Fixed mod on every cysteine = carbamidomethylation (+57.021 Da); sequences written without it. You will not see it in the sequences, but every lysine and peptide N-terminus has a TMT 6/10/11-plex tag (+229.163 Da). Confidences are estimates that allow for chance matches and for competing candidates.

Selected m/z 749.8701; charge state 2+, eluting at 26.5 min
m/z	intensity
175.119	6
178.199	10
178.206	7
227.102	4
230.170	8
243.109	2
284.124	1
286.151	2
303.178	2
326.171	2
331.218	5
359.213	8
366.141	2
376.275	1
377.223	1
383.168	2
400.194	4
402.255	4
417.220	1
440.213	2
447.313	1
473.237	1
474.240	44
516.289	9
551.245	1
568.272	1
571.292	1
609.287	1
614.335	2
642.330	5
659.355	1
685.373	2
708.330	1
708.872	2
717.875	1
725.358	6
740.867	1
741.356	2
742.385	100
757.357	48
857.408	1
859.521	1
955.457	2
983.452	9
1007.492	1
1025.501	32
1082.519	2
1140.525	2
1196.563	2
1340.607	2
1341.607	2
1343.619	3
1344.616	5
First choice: EDPADPEVNQR [confident]
Chemical formula: C59[13C]4H100N17[15N]O24 | Theoretical neutral mass: 1497.7262 Da | Mass error: -0.4 ppm | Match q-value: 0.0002 | Protein: KN motif and ankyrin repeat domain-containing protein 2 (Kank2, Q8BX02) | Location: 480-490 | Taxon: Mus musculus | Precursor neutral mass: 1497.726 Da | Residues whose order the peaks leave open: P6-E7
Peak identities: 742.385 = y6+, 757.357 = b5+, 474.240 = b2+, 1025.501 = y9+, 516.289 = y4+, 983.452 = b7+, 230.170 = cleaved tag, 359.213 = b1+, 725.358 = y6-NH3+, 175.119 = y1+, 642.330 = b4+, 331.218 = a1+, 400.194 = y3-NH3+, 227.102 = internal PE, 1140.525 = y10+, 286.151 = y2-NH3+, 614.335 = a4+, 303.178 = y2+, 955.457 = a7+, 1082.519 = b8+, 326.171 = internal PEV, 243.109 = internal NQ, 440.213 = internal PEVN, 1196.563 = b9+, 741.356 = precursor-NH3++, 609.287 = internal PADPEV, 857.408 = y7+, 284.124 = internal DPA, 740.867 = precursor-H2O++, 568.272 = internal PEVNQ, 417.220 = y3+, 571.292 = b3+, 1007.492 = y9-H2O+

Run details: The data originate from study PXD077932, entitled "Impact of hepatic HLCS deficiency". The origin of the sample is Mus musculus. The peptides result from digestion with trypsin. Instrument used: Orbitrap Fusion Lumos. Fragmentation used: HCD.